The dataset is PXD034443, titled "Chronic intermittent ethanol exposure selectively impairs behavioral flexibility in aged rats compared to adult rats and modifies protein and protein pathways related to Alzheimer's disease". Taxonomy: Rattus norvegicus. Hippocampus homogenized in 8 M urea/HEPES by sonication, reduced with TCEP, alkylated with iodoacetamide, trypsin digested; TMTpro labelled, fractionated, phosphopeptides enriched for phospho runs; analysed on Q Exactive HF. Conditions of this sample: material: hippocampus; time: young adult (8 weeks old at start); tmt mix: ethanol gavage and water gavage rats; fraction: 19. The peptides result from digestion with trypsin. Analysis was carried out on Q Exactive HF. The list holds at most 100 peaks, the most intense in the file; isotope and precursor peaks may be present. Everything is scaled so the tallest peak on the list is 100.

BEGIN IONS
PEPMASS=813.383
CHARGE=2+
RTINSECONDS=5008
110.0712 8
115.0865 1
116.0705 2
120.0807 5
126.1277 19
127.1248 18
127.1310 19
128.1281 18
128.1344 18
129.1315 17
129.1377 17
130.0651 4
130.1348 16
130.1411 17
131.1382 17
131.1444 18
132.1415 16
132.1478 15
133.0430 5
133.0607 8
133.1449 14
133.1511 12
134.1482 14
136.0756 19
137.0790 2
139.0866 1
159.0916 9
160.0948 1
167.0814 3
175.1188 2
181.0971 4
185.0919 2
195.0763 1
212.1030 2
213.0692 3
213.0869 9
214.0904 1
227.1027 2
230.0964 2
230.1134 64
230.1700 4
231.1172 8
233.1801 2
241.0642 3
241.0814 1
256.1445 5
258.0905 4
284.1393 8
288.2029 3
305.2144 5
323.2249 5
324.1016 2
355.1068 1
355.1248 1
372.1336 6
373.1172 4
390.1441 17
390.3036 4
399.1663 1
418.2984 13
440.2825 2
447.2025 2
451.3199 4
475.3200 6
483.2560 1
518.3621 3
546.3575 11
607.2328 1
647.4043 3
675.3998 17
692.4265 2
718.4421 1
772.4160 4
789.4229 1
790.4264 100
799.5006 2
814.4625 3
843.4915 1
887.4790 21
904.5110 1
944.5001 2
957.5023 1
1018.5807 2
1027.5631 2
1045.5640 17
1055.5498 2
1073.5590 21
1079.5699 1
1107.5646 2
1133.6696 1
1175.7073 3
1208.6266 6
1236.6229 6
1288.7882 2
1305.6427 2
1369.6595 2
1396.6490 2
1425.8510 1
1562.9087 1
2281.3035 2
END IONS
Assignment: (tmtpro)-LGAEDPWYC(cam)PN (firm, 99%)
Mods: a TMTpro tag on the N-terminus and carbamidomethylation on C9
Formula: C67[13C]7H105N15[15N]2O22S
Share of listed intensity explained: 86%
Backbone bonds with an ion: 9 of 10
Species: Rattus norvegicus
Cleavage: one end was not made by the enzyme
Order taken from the database: P10-N11
Assigned peaks: {"790.4264": "b5", "230.1134": "y2", "1073.5590": "b7", "887.4790": "b6", "127.1310": "tag reporter", "136.0756": "Imm-Y", "126.1277": "tag reporter", "131.1444": "tag reporter", "127.1248": "tag reporter", "128.1281": "tag reporter", "128.1344": "tag reporter", "130.1411": "tag reporter", "129.1315": "tag reporter", "390.1441": "y3", "1045.5640": "a7", "131.1382": "tag reporter", "129.1377": "tag reporter", "675.3998": "b4", "130.1348": "tag reporter", "132.1415": "tag reporter", "132.1478": "tag reporter", "134.1482": "tag reporter", "133.1449": "tag reporter", "418.2984": "b1", "133.1511": "tag reporter", "546.3575": "b3", "213.0869": "y2-NH3", "159.0916": "Imm-W", "231.1172": "y2+i", "284.1393": "internal PW", "1236.6229": "b8", "372.1336": "y3-H2O", "1208.6266": "a8", "475.3200": "b2", "133.0430": "Imm-C(cam)", "256.1445": "internal PW-CO", "305.2144": "whole tag", "373.1172": "y3-NH3", "772.4160": "b5-H2O", "390.3036": "a1", "258.0905": "internal C(cam)P", "647.4043": "a4", "518.3621": "a3", "137.0790": "Imm-Y+i", "324.1016": "internal YC(cam)", "230.0964": "internal C(cam)P-CO", "447.2025": "internal PWY", "212.1030": "y2-H2O", "1055.5498": "b7-H2O", "1396.6490": "b9", "160.0948": "Imm-W+i", "607.2328": "internal PWYC(cam)", "399.1663": "internal DPW", "214.0904": "y2-NH3+i"}